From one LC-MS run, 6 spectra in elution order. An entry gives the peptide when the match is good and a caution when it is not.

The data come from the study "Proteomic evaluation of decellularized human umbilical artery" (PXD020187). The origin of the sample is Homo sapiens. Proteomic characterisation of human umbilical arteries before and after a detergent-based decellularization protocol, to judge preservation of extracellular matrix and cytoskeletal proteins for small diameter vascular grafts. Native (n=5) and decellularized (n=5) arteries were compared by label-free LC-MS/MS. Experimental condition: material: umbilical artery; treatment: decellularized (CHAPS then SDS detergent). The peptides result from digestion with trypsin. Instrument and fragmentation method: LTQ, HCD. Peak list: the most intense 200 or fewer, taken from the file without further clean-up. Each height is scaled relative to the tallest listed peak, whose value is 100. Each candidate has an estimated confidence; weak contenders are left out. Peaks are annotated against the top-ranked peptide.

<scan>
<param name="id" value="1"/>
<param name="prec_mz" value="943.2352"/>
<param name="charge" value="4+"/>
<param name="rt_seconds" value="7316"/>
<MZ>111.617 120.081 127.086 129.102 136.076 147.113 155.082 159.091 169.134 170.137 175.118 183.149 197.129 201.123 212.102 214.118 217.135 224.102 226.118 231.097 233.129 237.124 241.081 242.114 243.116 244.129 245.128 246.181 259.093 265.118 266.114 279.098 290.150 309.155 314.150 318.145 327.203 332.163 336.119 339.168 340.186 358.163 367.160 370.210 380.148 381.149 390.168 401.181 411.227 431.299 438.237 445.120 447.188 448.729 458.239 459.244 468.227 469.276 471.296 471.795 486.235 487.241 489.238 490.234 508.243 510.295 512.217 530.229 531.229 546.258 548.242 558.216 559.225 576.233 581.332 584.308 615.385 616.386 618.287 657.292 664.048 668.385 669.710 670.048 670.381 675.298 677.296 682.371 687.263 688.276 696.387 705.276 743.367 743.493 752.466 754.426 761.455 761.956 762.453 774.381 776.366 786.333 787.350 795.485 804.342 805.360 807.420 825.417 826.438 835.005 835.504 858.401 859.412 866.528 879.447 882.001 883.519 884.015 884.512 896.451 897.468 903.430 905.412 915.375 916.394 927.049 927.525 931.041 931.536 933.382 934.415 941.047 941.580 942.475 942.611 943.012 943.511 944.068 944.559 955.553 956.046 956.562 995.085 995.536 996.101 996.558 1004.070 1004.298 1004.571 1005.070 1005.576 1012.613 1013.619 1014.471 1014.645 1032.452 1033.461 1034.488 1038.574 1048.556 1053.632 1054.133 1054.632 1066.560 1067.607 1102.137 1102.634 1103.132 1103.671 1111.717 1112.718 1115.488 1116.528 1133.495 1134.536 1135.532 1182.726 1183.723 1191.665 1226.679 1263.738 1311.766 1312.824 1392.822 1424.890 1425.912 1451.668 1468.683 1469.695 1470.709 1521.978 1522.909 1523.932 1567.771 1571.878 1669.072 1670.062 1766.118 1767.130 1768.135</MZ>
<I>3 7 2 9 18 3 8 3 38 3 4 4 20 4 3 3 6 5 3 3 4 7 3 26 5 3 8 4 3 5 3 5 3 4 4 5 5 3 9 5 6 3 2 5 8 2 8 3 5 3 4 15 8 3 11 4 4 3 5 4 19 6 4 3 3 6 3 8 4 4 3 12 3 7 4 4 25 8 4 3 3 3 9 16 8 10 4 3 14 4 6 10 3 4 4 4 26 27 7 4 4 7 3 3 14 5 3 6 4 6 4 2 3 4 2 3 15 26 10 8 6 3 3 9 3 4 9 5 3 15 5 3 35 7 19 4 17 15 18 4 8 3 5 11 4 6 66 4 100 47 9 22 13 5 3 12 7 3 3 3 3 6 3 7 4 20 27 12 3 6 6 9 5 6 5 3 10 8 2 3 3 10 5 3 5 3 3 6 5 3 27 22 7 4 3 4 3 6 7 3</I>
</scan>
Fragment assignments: 147.113 = y1 +K, 246.181 = y2 +V, 431.299 = y3 +K[+57.0215], 615.385 = y5 +PS, 743.493 = y6 +K, 941.580 = y8 +PT, 471.296 = y8^2, 1012.613 = y9 +A, 1182.726 = y11 +AV, 1311.766 = y12 +E, 761.455 = y14^2 +PL, 835.005 = y15^2 +F, 883.519 = y16^2 +P, 927.049 = y17^2 +S, 955.553 = y18^2 +G, 1004.070 = y19^2 +P, 669.710 = y19^3, 1053.632 = y20^2 +V, 1102.137 = y21^2 +P, 259.093 = b2 +EE, 576.233 = b5 +GPY, 705.276 = b6 +E, 804.342 = b7 +V, 933.382 = b8 +E, 1032.452 = b9 +V, 1133.495 = b10 +T, 129.102 = y1-H2O, 752.466 = y14-H2O^2, 995.085 = y19-H2O^2, 995.536 = y19-NH3^2, 241.081 = b2-H2O, 558.216 = b5-H2O, 687.263 = b6-H2O, 786.333 = b7-H2O, 915.375 = b8-H2O, 1115.488 = b10-H2O, 231.097 = a2, 548.242 = a5, 224.102 = internal PGS-H2O, 242.114 = internal PGS, 314.150 = internal SPF-H2O, 318.145 = internal GPY, 327.203 = internal PTK, 332.163 = internal SPF, 336.119 = internal YDG, 339.168 = internal PGSP, 340.186 = internal PLE, 358.163 = internal EVE, 370.210 = internal PSK[+57.0215], 380.148 = internal TYD, 390.168 = internal PYE, 411.227 = internal PLEA, 438.237 = internal PVPGS, 447.188 = internal EGPY, 469.276 = internal PSK[+57.0215]V, 486.235 = internal PGSPF, 489.238 = internal PYEV, 510.295 = internal PLEAV, 581.332 = internal PLEAVA, 584.308 = internal PFPLE, 618.287 = internal PYEVE, 120.081 = F immonium, 136.076 = Y immonium, 243.116 = internal PGS 13C, 381.149 = internal TYD 13C, 471.795 = y8^2 13C, 487.241 = internal PGSPF 13C, 559.225 = b5-H2O 13C, 616.386 = y5 13C, 670.048 = y19^3 13C, 670.381 = y19^3 13C2, 688.276 = b6-H2O 13C, 761.956 = y14^2 13C, 762.453 = y14^2 13C2, 835.504 = y15^2 13C, 884.015 = y16^2 13C, 884.512 = y16^2 13C2, 956.046 = y18^2 13C, 956.562 = y18^2 13C2, 1004.571 = y19^2 13C, 1005.070 = y19^2 13C2, 1005.576 = y19^2 13C3, 1013.619 = y9 13C, 1033.461 = b9 13C, 1054.133 = y20^2 13C, 1054.632 = y20^2 13C2, 1102.634 = y21^2 13C, 1103.132 = y21^2 13C2, 1183.723 = y11 13C
Candidate sequences:
1) EEGPYEVEVTYDGVPVPGSPFPLEAVAPTKPSK[+57.0215]VK | moderate, 65%
2) anything else | very weak, 35%
Neutral mass: 3768.912 Da

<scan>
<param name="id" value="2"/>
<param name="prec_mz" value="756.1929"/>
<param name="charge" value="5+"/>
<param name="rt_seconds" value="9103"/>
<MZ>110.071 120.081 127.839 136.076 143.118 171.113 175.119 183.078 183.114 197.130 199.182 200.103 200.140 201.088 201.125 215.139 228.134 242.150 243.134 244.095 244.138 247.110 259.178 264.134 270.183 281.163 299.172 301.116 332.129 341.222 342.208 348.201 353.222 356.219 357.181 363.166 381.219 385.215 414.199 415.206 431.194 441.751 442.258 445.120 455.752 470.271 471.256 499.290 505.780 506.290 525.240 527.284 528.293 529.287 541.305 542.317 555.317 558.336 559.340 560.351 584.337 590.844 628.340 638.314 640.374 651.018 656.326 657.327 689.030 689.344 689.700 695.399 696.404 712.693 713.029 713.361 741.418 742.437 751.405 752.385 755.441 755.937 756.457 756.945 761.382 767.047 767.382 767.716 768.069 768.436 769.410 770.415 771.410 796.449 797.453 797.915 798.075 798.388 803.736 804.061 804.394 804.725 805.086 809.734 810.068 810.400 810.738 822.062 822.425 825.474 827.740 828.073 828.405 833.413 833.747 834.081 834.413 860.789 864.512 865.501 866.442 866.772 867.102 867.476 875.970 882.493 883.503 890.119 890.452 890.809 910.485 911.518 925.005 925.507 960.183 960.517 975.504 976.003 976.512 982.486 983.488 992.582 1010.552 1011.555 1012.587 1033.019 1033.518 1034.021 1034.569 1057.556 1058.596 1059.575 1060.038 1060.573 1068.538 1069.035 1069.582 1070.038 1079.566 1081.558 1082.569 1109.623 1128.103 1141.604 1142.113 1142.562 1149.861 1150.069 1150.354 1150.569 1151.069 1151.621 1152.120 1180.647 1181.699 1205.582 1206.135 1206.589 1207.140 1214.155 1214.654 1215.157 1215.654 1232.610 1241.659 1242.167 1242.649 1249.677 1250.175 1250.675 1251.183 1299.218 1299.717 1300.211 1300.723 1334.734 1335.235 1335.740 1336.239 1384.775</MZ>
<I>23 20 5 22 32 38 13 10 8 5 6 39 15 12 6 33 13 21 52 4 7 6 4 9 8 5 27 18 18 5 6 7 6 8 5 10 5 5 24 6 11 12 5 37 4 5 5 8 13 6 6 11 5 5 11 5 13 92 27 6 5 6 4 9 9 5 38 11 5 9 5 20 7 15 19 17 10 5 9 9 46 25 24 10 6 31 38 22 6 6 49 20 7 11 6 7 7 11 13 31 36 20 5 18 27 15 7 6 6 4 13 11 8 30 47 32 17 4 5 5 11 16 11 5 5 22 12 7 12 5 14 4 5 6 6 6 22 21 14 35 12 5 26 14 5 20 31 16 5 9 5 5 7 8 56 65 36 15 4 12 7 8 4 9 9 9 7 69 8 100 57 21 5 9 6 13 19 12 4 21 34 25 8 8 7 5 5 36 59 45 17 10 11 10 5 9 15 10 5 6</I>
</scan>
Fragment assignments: 175.119 = y1 +R, 558.336 = y4 +PTK[+57.0215], 695.399 = y5 +H, 348.201 = y5^2, 796.449 = y6 +T, 910.485 = y7 +N, 1057.556 = y8 +F, 529.287 = y8^2, 975.504 = y15^2, 1033.019 = y16^2 +D, 1068.538 = y17^2 +A, 712.693 = y17^3, 1150.069 = y18^2 +Y, 767.047 = y18^3, 809.734 = y19^3 +Q, 833.413 = y20^3 +A, 866.442 = y21^3 +V, 890.119 = y22^3 +A, 1079.566 = y27^3, 243.134 = b2 +LE, 356.219 = b3 +I, 656.326 = b6 +GQD, 769.410 = b7 +L, 882.493 = b8 +I, 1010.552 = b9 +Q, 1109.623 = b10 +V, 1205.582 = y19-NH3^2, 638.314 = b6-H2O, 751.405 = b7-H2O, 752.385 = b7-NH3, 215.139 = a2, 628.340 = a6, 741.418 = a7, 143.118 = internal IG-CO, 171.113 = internal IG, 183.114 = internal TV-H2O, 200.103 = internal AQ, 200.140 = internal QV-CO, 201.125 = internal TV, 228.134 = internal QV, 242.150 = internal IQ, 244.095 = internal QD, 270.183 = internal VAV, 299.172 = internal IGQ, 301.116 = internal GQD, 341.222 = internal IQV, 342.208 = internal DLI, 357.181 = internal QDL, 363.166 = internal AQY, 414.199 = internal IGQD, 110.071 = H immonium, 120.081 = F immonium, 136.076 = Y immonium, 244.138 = b2 13C, 415.206 = internal IGQD 13C, 559.340 = y4 13C, 560.351 = y4 13C2, 657.327 = b6 13C, 696.404 = y5 13C, 713.029 = y17^3 13C, 713.361 = y17^3 13C2, 767.382 = y18^3 13C, 767.716 = y18^3 13C2, 770.415 = b7 13C, 771.410 = b7 13C2, 797.453 = y6 13C, 810.068 = y19^3 13C, 810.400 = y19^3 13C2, 810.738 = y19^3 13C3, 833.747 = y20^3 13C, 834.081 = y20^3 13C2, 834.413 = y20^3 13C3, 866.772 = y21^3 13C, 867.102 = y21^3 13C2, 883.503 = b8 13C, 890.452 = y22^3 13C, 976.003 = y15^2 13C, 976.512 = y15^2 13C2, 1011.555 = b9 13C, 1033.518 = y16^2 13C, 1034.021 = y16^2 13C2, 1069.035 = y17^2 13C, 1150.569 = y18^2 13C, 1151.069 = y18^2 13C2
Candidate sequences:
1) LEIGQDLIQVAVAQYADTVRPEFYFNTHPTK[+57.0215]R | moderate, 70%
2) anything else | very weak, 30%
Neutral mass: 3775.928 Da

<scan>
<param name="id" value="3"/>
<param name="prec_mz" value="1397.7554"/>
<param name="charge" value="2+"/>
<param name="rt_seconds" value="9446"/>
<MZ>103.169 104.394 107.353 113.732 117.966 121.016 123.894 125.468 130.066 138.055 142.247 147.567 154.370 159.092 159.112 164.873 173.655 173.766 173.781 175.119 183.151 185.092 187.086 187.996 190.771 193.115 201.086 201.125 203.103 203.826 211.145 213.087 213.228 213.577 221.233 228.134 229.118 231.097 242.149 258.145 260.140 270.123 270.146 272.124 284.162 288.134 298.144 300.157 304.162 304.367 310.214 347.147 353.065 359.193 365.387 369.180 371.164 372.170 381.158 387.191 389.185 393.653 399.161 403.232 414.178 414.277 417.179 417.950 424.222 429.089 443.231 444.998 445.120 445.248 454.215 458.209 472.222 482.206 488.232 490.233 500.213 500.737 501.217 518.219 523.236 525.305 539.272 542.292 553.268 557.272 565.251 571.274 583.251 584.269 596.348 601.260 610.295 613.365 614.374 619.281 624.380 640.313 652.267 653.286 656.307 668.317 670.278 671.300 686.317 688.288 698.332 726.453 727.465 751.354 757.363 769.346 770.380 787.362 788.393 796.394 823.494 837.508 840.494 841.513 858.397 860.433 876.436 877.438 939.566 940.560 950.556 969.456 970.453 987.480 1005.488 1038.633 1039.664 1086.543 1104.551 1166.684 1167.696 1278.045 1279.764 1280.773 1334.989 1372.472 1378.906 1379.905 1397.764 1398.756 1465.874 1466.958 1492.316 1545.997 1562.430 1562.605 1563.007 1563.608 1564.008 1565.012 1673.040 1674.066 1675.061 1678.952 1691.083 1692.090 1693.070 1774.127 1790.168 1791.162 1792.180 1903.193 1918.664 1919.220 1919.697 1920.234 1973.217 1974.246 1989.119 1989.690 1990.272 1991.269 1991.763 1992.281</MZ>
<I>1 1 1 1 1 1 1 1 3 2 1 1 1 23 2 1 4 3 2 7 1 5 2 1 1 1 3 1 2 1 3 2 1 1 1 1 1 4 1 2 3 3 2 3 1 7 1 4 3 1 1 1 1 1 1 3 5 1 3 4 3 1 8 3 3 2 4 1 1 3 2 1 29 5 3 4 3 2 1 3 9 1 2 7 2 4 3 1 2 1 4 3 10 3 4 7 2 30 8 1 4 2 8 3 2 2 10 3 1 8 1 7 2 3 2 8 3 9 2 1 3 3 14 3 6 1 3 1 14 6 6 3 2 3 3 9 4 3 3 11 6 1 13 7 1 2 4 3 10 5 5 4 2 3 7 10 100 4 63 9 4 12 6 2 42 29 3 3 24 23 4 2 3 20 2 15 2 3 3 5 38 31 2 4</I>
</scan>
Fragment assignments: 175.119 = y1 +R, 304.162 = y2 +E, 403.232 = y3 +V, 613.365 = y5 +PL, 726.453 = y6 +L, 840.494 = y7 +N, 939.566 = y8 +V, 1038.633 = y9 +V, 1166.684 = y10 +Q, 1279.764 = y11 +L, 1465.874 = y13 +SV, 231.097 = b2 +ET, 417.179 = b3 +W, 518.219 = b4 +T, 619.281 = b5 +T, 596.348 = y5-NH3, 213.087 = b2-H2O, 399.161 = b3-H2O, 500.213 = b4-H2O, 601.260 = b5-H2O, 688.288 = b6-H2O, 787.362 = b7-H2O, 858.397 = b8-H2O, 203.103 = a2, 389.185 = a3, 490.233 = a4, 1397.764 = prec^2, 258.145 = internal SVA, 284.162 = internal PSV, 300.157 = internal VAE, 310.214 = internal PLV, 359.193 = internal TSVA, 387.191 = internal SVAE, 525.305 = internal PSVLQ, 624.380 = internal PSVLQV, 159.092 = W immonium, 501.217 = b4-H2O 13C, 614.374 = y5 13C, 727.465 = y6 13C, 940.560 = y8 13C, 1167.696 = y10 13C, 1280.773 = y11 13C
Candidate sequences:
1) ETWTTSVAEVQPSVLQVVNLPLVER | very strong, 99%
Matched intensity: 26% | Protein match: Prothrombin (F2, P00735) | Neutral mass: 2793.496 Da | Residues whose order the peaks leave open: E1-T2, S6-P12, S13-V14, P21-L22

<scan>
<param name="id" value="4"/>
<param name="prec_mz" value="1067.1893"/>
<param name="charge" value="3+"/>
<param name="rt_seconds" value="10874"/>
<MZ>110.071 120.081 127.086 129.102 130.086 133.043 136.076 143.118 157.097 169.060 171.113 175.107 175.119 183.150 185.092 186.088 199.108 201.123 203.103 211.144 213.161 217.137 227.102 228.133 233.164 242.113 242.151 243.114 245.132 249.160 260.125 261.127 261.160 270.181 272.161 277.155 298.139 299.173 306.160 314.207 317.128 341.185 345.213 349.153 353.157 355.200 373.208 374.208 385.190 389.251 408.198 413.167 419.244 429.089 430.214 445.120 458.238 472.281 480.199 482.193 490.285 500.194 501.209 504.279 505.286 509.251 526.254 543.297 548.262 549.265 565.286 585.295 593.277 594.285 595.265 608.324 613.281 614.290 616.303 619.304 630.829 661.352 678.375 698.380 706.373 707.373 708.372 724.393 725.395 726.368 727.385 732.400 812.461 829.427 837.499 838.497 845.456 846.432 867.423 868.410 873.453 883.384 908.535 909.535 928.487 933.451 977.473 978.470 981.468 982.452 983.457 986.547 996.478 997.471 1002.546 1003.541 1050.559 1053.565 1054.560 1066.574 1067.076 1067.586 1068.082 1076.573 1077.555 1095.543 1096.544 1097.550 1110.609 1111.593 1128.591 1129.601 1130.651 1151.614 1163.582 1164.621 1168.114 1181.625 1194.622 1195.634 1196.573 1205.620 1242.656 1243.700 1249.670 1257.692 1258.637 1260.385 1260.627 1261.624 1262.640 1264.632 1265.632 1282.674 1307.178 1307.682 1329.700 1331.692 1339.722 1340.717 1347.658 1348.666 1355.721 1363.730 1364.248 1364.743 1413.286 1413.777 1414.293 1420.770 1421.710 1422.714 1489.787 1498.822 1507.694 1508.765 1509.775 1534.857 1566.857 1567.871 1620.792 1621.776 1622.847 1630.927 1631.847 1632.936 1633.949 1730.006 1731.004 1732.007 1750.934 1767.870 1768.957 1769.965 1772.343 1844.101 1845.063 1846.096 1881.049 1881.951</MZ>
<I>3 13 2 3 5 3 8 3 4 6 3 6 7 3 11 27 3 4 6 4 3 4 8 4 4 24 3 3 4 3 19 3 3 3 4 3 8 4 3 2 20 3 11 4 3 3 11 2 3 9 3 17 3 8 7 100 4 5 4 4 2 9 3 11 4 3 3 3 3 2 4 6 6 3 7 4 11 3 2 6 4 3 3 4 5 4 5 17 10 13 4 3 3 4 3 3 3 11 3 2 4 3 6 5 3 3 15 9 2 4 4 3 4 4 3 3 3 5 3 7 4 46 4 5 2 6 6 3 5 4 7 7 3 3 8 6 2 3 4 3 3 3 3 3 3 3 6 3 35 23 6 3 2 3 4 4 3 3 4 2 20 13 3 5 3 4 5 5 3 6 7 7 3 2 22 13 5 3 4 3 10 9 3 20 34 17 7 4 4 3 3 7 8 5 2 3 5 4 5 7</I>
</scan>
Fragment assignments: 175.119 = y1 +R, 389.251 = y3 +LT, 504.279 = y4 +D, 619.304 = y5 +D, 846.432 = y7 +NL, 977.473 = y8 +M, 1163.582 = y10 +SV, 1260.627 = y11 +P, 1347.658 = y12 +S, 1507.694 = y13 +C[+57.0215], 1620.792 = y14 +L, 186.088 = b2 +GQ, 317.128 = b3 +M, 430.214 = b4 +I, 593.277 = b5 +Y, 169.060 = b2-NH3, 565.286 = a5, 298.139 = internal PEA, 314.207 = internal SIL, 374.208 = internal YLP, 408.198 = internal MIY, 413.167 = internal PEAD, 458.238 = internal VMNL, 500.194 = internal PEADS, 613.281 = internal PEADSI, 120.081 = F immonium, 133.043 = C(cam) immonium, 136.076 = Y immonium, 505.286 = y4 13C, 594.285 = b5 13C, 614.290 = internal PEADSI 13C, 978.470 = y8 13C, 1261.624 = y11 13C, 1262.640 = y11 13C2, 1348.666 = y12 13C, 1621.776 = y14 13C
Candidate sequences:
1) GQMIYLPEADSILFLC[+57.0215]SPSVMNLDDLTR at M+1 | very strong, 99%
Matched intensity: 29% | Protein match: Guanylate cyclase soluble subunit beta-1 (GUCY1B1, Q02153) | Neutral mass: 3198.546 Da (M+1 peak) | Residues whose order the peaks leave open: G1-Q2, L6-F14, S19-V20, N22-L23, L26-T27

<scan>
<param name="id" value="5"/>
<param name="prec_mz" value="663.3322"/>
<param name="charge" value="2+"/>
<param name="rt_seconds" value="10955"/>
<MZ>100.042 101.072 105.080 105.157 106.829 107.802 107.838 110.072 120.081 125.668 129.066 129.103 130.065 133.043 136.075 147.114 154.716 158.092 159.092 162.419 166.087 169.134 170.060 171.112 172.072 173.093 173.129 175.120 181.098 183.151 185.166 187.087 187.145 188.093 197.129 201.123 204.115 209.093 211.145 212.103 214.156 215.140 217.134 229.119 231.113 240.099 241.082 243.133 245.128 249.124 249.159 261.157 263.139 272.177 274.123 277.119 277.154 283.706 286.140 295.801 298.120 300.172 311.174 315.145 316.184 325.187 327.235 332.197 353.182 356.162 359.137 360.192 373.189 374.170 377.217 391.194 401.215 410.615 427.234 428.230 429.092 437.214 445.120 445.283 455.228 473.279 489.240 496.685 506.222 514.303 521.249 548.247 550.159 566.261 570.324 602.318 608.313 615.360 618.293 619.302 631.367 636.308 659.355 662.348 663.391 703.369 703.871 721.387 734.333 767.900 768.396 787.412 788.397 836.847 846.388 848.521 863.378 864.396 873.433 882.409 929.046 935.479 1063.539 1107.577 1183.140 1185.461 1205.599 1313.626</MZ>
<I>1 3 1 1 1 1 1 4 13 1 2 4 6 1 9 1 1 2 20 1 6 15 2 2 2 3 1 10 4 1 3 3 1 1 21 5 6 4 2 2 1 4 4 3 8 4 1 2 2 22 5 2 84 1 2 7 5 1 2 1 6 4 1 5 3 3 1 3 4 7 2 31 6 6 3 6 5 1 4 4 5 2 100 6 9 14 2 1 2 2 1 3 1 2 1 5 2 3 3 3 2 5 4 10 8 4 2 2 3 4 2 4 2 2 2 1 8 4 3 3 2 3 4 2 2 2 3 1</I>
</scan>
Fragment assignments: 166.087 = y1 +F, 263.139 = y2 +P, 391.194 = y3 +Q, 277.119 = b2 +EF, 374.170 = b3 +P, 636.308 = b5 +VY, 935.479 = b7 +LW, 1063.539 = b8 +Q, 245.128 = y2-H2O, 373.189 = y3-H2O, 356.162 = b3-H2O, 455.228 = b4-H2O, 618.293 = b5-H2O, 249.124 = a2, 608.313 = a5, 360.192 = internal PVY, 428.230 = internal LWQ, 473.279 = internal PVYL, 659.355 = internal PVYLW, 787.412 = internal PVYLWQ, 101.072 = Q immonium, 120.081 = F immonium, 136.075 = Y immonium, 159.092 = W immonium, 619.302 = b5-H2O 13C
Candidate sequences:
1) EFPVYLWQPF | very strong, 99%
Matched intensity: 39% | Protein match: Protein Niban 1 (NIBAN1, Q9BZQ8) | Neutral mass: 1324.650 Da | Termini: one end was not made by the enzyme | Residues whose order the peaks leave open: E1-F2, V4-Y5, L6-W7

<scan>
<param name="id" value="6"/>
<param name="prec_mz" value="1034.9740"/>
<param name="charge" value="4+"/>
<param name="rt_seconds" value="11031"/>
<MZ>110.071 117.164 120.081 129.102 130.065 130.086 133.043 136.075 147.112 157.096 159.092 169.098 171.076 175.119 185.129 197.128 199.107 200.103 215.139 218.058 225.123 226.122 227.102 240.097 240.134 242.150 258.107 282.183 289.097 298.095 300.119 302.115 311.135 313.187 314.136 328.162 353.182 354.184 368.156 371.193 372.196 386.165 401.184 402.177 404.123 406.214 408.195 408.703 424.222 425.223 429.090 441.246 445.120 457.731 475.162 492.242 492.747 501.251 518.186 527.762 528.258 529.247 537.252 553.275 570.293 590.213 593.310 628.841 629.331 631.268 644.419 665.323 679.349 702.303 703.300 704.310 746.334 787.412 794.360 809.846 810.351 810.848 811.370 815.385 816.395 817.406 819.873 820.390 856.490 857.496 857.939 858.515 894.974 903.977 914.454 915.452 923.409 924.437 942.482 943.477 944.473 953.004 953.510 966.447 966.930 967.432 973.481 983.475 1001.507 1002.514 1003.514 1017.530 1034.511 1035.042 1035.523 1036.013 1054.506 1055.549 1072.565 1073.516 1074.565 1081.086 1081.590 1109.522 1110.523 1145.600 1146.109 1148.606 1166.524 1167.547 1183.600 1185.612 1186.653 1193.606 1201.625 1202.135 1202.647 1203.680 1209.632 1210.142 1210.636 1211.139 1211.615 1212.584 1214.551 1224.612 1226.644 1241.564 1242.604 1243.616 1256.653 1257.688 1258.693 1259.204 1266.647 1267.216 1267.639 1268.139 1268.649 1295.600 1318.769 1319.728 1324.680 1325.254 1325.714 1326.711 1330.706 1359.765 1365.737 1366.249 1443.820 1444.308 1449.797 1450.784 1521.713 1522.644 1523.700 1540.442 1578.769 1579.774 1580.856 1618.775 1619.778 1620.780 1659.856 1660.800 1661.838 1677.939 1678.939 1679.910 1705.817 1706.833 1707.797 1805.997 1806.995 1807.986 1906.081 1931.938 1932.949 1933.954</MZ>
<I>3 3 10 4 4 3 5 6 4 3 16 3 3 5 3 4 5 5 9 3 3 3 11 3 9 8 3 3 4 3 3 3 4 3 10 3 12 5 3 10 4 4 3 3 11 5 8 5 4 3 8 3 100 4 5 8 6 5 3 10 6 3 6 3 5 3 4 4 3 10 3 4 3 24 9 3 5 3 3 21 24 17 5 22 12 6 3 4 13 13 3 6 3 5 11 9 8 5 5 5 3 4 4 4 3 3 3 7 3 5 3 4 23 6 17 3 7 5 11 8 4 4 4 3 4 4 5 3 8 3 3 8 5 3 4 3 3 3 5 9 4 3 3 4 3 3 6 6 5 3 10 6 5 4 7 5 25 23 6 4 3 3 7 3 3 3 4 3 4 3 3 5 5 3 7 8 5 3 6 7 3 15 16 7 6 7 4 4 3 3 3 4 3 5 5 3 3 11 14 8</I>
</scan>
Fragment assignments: 147.112 = y1 +K, 406.214 = y3 +C[+57.0215]V, 537.252 = y4 +M, 665.323 = y5 +Q, 794.360 = y6 +E, 923.409 = y7 +E, 1166.524 = y9 +GW, 809.846 = y13^2, 298.095 = b2 +HC[+57.0215], 518.186 = b4 +GY, 631.268 = b5 +L, 702.303 = b6 +A, 815.385 = b7 +L, 408.195 = b7^2, 914.454 = b8 +V, 457.731 = b8^2, 1001.507 = b9 +S, 501.251 = b9^2, 1185.612 = b11 +AL, 593.310 = b11^2, 1256.653 = b12 +A, 628.841 = b12^2, 129.102 = y1-H2O, 130.086 = y1-NH3, 1523.700 = y26-H2O^2, 983.475 = b9-H2O, 492.242 = b9-H2O^2, 1054.506 = b10-H2O, 527.762 = b10-H2O^2, 289.097 = internal AC[+57.0215]G, 314.136 = internal PES, 401.184 = internal DWV, 402.177 = internal LAC[+57.0215]G, 404.123 = internal C[+57.0215]GAD, 110.071 = H immonium, 120.081 = F immonium, 133.043 = C(cam) immonium, 136.075 = Y immonium, 159.092 = W immonium, 408.703 = b7^2 13C, 492.747 = b9-H2O^2 13C, 528.258 = b10-H2O^2 13C, 703.300 = b6 13C, 704.310 = b6 13C2, 810.351 = y13^2 13C, 810.848 = y13^2 13C2, 816.395 = b7 13C, 817.406 = b7 13C2, 915.452 = b8 13C, 1002.514 = b9 13C, 1003.514 = b9 13C2
Candidate sequences:
1) HC[+57.0215]GYLALVSALAC[+57.0215]GADWVFLPESPPEEGWEEQMC[+57.0215]VK at M+1 | strong, 90%
Matched intensity: 31% | Protein match: ATP-dependent 6-phosphofructokinase, platelet type (PFKP, Q01813) | Neutral mass: 4135.867 Da (M+1 peak) | Residues whose order the peaks leave open: H1-C2, G3-Y4, A10-L11, C13-S23, P24-E27, G28-W29, C34-V35